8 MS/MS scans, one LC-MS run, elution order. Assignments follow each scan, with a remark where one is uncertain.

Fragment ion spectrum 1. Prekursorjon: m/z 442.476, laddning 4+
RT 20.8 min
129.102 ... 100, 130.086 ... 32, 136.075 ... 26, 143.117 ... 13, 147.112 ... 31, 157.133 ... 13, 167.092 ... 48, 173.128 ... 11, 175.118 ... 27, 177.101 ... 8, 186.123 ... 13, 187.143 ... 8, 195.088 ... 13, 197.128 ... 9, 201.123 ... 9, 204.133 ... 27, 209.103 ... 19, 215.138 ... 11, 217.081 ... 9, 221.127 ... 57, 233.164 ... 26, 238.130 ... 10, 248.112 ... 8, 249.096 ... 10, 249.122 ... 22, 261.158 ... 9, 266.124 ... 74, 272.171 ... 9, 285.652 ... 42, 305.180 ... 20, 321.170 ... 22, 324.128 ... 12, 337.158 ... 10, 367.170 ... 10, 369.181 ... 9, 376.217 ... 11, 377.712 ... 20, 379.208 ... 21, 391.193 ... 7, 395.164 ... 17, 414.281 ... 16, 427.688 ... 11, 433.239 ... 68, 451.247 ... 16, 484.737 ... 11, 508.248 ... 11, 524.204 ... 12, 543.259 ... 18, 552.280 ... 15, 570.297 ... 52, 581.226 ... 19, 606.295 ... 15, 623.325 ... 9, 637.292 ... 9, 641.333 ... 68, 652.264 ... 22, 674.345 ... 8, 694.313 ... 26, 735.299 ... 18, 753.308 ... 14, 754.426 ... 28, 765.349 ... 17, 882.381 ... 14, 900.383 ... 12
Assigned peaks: y1-H2O (129.102); internal AHG (266.124); y5 (433.239); y7 (641.333); internal TF-CO (221.127); y6 (570.297); internal HG-CO (167.092); y6^2+ (285.652); y1-NH3 (130.086); y1 (147.112); y2 (204.133); b6 (694.313); internal FI-CO (233.164); internal TF (249.122); y7^2+ (321.170); b3 (379.208); y8^2+ (377.712); y3 (305.180); internal AH (209.103); b7 (765.349); y9^2+ (451.247); a1 (143.117); y2-H2O (186.123); internal HG (195.088); b4 (508.248); y4 (376.217); internal AHGA (337.158); internal HGAT (367.170); b5 (637.292); y7-H2O (623.325); internal FI (261.158)
Peptide: (+57.02)-IAHEEGATFIAHGATGK [65%]; else IAH(+57.02)EEGATFIAHGATGK [10%]
The fragments leave the site open.

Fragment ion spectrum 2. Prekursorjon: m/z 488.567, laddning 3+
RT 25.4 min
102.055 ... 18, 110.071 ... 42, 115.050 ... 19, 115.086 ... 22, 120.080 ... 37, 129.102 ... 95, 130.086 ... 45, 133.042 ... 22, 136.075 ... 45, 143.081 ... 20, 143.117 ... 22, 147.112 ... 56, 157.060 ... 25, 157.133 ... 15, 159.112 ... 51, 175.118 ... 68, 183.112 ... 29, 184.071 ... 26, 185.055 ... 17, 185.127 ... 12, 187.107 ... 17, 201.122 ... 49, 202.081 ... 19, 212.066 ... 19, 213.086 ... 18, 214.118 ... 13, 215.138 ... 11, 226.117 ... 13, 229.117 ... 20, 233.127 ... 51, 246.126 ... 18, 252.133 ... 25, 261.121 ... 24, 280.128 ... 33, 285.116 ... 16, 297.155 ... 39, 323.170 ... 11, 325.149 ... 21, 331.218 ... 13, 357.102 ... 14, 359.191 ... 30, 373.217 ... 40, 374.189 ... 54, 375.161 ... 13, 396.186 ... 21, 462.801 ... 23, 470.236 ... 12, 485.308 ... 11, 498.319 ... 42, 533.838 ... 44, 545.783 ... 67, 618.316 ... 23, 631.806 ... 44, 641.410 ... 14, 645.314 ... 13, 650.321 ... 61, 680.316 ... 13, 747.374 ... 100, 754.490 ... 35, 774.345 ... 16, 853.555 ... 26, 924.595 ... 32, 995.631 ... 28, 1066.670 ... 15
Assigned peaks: y1 (175.118); y8^2+ (545.783); y10^2+ (631.806); b2-H2O (184.071); b2 (202.081); E immonium (102.055); b2-NH3 (185.055); y5-NH3 (774.345); b4-NH3 (357.102); y11-NH3^2+ (680.316); y2 (331.218)
Peptide: SNGDISVEW(+15.99)ERR [40%]

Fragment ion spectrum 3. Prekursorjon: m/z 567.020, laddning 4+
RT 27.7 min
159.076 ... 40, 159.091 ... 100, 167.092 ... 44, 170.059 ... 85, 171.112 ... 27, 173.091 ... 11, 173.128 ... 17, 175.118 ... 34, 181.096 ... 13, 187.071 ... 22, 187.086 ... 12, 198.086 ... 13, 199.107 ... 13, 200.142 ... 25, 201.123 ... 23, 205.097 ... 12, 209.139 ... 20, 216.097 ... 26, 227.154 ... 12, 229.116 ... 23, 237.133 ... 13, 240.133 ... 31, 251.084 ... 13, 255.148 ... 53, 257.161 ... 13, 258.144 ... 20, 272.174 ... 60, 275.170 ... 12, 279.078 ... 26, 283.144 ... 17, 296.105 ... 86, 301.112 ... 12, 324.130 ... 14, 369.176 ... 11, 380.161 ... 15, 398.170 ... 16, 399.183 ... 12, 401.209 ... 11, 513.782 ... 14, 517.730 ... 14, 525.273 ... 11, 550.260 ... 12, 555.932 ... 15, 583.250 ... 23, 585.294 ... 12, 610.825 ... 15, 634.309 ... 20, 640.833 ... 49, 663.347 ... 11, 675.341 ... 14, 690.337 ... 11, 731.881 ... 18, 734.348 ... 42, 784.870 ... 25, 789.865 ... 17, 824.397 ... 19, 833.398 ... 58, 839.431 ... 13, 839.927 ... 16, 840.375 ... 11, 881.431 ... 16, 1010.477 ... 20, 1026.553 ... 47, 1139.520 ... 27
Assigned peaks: W immonium (159.091); a2 (272.174); y13^2+ (833.398); y11^2+ (734.348); y8 (1139.520); y12^2+ (784.870); b5-NH3 (583.250); y2-NH3 (258.144); y9^2+ (634.309); y7 (1010.477); y13-H2O^2+ (824.397); y6 (881.431); y13^3+ (555.932); y2-H2O (257.161); y2 (275.170); internal PTAE (399.183); internal DAN (301.112)
Peptide: WLDANPTAEKEEYEE(+57.02)KQK [30%]; else WLDANPTAEKEEYE(+57.02)EKQK [30%]; else WLDANPTAEKEEYEEK(+57.02)QK [5%]; else WLDANPTAEKEE(+57.02)YEEKQK [5%]
The fragments leave the site open.

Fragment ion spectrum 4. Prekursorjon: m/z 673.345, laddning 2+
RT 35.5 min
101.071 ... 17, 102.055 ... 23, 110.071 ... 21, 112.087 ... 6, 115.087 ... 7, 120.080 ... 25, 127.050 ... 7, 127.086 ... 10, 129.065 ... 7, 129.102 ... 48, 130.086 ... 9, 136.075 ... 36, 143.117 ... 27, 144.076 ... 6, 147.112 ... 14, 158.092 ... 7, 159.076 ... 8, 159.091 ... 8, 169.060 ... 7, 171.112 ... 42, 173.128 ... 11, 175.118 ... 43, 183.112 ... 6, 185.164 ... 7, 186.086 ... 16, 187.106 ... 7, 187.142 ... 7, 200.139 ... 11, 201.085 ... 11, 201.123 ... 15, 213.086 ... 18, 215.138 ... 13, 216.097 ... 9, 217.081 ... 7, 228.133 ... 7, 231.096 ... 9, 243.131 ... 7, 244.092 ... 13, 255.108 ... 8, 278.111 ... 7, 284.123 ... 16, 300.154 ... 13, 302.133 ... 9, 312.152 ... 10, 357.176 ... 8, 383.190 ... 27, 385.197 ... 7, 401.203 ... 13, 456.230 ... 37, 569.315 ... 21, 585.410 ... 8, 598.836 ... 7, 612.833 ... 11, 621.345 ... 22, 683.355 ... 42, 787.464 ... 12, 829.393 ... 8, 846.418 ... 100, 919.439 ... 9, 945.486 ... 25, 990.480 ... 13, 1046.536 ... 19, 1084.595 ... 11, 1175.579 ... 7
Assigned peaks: y7 (846.418); y1 (175.118); y6 (683.355); b2 (171.112); y4 (456.230); Y immonium (136.075); a2 (143.117); b4-H2O (383.190); y8 (945.486); E immonium (102.055); y5 (569.315); H immonium (110.071); y9 (1046.536); internal ET-H2O (213.086); internal AET-H2O (284.123); internal TV (201.123); b4 (401.203); b3 (300.154); internal NI-CO (200.139); internal TV-CO (173.128); internal AE (201.085); internal AET (302.133); internal ET (231.096); y7-NH3 (829.393); internal YN (278.111); internal NI (228.133); y10 (1175.579); y3 (385.197); y1-NH3 (158.092); internal TV-H2O (183.112); R-NH3 immonium (112.087)
Peptide: VAETVYNIAH(+15.99)GR [75%]

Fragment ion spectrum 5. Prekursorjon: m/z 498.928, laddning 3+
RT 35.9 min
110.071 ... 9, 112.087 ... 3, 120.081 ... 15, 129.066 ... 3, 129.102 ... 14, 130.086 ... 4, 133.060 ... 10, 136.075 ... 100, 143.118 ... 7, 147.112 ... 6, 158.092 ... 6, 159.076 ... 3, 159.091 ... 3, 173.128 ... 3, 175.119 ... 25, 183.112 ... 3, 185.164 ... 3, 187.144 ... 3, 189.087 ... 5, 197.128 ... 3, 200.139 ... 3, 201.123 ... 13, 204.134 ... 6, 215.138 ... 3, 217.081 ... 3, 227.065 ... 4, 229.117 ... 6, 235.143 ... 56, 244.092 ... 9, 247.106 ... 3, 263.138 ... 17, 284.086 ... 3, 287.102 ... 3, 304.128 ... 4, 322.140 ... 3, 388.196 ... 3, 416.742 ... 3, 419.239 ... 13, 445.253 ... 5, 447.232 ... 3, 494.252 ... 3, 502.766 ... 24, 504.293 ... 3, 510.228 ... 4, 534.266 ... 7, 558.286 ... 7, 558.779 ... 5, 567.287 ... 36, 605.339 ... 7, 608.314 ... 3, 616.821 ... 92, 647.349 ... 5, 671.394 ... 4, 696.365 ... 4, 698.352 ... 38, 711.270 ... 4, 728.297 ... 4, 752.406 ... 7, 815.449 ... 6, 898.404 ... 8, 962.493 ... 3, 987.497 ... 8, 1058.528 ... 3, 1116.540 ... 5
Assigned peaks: Y immonium (136.075); y10^2+ (616.821); a2 (235.143); y11^2+ (698.352); y9^2+ (567.287); y1 (175.119); y8^2+ (502.766); b2 (263.138); F immonium (120.081); internal SL (201.123); y3 (419.239); y8-NH3 (987.497); y9-H2O^2+ (558.286); internal VE (229.117); y7-NH3 (815.449); y1-NH3 (158.092); y9-NH3 (1116.540); y9-NH3^2+ (558.779); y5-NH3 (671.394); y8-NH3^2+ (494.252); R-NH3 immonium (112.087); internal SL-CO (173.128); internal SL-H2O (183.112); y7^2+ (416.742); b9-H2O (1058.528)
Peptide: VYVED(+57.02)GSLRPFR [60%]

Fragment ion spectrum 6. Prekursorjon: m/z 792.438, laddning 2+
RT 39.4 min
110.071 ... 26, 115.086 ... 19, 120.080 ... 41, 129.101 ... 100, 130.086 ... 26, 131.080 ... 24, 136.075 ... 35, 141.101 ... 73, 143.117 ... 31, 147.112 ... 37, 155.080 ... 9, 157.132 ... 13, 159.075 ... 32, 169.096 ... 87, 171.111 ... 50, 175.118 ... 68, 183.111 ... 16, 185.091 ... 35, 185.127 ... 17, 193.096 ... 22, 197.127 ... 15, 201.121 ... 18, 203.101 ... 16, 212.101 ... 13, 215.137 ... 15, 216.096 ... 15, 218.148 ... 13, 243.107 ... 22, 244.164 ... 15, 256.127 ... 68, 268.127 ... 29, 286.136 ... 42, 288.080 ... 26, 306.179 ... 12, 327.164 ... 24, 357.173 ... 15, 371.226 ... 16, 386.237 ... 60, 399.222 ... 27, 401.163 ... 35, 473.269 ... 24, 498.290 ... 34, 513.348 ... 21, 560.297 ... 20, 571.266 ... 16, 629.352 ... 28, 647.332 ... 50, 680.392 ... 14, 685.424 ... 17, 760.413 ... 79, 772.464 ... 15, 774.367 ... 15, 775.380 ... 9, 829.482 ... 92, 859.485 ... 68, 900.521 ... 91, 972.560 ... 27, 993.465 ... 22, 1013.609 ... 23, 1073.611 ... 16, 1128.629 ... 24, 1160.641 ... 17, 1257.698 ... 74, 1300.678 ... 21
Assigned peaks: y8 (829.482); y9 (900.521); y1 (175.118); b2 (171.111); internal LD(+57.02)D (401.163); a2 (143.117); y11 (1128.629); y10 (1013.609); y12 (1300.678); y4 (513.348); b5 (571.266); y7 (772.464); internal AGS (216.096); internal ALD(+57.02) (357.173)
Peptide: VALD(+57.02)DLAGSTAPLKR [30%]; else VALDD(+57.02)LAGSTAPLKR [10%]
The fragments leave the site open.

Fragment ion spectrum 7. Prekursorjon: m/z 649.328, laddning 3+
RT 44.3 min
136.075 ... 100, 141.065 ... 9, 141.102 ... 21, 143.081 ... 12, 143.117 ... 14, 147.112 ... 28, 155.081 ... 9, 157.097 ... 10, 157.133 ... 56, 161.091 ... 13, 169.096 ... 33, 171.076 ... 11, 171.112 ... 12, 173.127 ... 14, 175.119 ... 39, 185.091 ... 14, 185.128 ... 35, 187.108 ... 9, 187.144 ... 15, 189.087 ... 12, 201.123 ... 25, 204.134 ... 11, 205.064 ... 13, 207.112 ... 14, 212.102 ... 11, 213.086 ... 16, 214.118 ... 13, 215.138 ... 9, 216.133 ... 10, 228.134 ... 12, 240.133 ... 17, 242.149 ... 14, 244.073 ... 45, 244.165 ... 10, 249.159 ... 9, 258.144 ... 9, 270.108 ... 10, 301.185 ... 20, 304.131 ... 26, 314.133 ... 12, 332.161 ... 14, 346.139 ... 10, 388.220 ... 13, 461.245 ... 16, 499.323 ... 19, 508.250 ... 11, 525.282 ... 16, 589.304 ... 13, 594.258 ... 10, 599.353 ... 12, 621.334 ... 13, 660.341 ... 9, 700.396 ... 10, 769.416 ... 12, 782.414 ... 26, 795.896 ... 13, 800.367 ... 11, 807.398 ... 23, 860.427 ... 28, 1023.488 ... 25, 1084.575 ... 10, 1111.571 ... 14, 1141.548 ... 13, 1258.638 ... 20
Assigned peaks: Y immonium (136.075); a2 (157.133); b2 (185.128); y7 (782.414); y11 (1258.638); y2 (301.185); internal GTV-H2O (240.133); y4 (525.282); b3 (242.149); internal PAY (332.161); y10 (1111.571); y3 (388.220); y1 (204.134); y4-NH3 (508.250); internal GDP (270.108); internal PAYFD (594.258); y1-NH3 (187.108); internal GTV (258.144)
Peptide: LAGDPAYFDTLGTVHSPK(+57.02) [35%]

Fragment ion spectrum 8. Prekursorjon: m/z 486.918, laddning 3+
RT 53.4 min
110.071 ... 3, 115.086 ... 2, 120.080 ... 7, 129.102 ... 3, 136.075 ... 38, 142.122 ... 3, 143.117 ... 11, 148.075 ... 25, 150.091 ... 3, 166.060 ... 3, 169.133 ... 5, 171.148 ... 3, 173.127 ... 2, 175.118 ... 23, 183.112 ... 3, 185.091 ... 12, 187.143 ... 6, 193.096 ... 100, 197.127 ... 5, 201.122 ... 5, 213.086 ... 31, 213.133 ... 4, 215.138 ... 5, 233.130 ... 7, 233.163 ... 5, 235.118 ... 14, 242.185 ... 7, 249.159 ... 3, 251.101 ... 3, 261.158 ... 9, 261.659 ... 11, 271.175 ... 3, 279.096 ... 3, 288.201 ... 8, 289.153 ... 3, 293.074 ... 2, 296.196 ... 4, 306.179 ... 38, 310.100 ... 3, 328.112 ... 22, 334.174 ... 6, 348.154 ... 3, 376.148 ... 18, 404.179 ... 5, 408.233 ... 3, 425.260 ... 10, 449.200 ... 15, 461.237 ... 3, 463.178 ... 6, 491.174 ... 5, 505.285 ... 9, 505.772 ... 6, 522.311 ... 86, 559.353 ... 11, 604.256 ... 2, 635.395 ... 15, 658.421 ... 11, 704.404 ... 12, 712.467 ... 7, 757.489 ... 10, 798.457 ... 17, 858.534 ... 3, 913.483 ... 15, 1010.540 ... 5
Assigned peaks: a1 (193.096); y4 (522.311); a2 (306.179); Y immonium (136.075); internal DP (213.086); y1 (175.118); internal DPD (328.112); internal PDY (376.148); y6 (798.457); b3 (449.200); y5 (635.395); y7 (913.483); internal PH (235.118); internal DP-CO (185.091); y4^2+ (261.659); y3 (425.260); y4-NH3 (505.285); y2 (288.201); b2 (334.174); y8^2+ (505.772); internal DPDY (491.174); y8 (1010.540); y3^2+ (213.133); y3-NH3 (408.233); H immonium (110.071); internal DY-CO (251.101); y2-NH3 (271.175); internal DY (279.096)
Peptide: (+57.02)-YLDPDYLPHLR [75%]

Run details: Sample organism: Phaeodactylum tricornutum. Cells grown in Mf medium, then 3 days iron-deficient ± 1 µM Ga(III)-DFCH; sonication with digitonin, acetone precipitation, trypsin digestion, ZipTip desalting; nanoLC C18 50 cm, 2 h gradient, Q Exactive Plus, HCD Top20 DDA. Recorded for this sample: material: cells. Enzyme used for proteolysis: trypsin. The instrument in this experiment was Q Exactive Plus.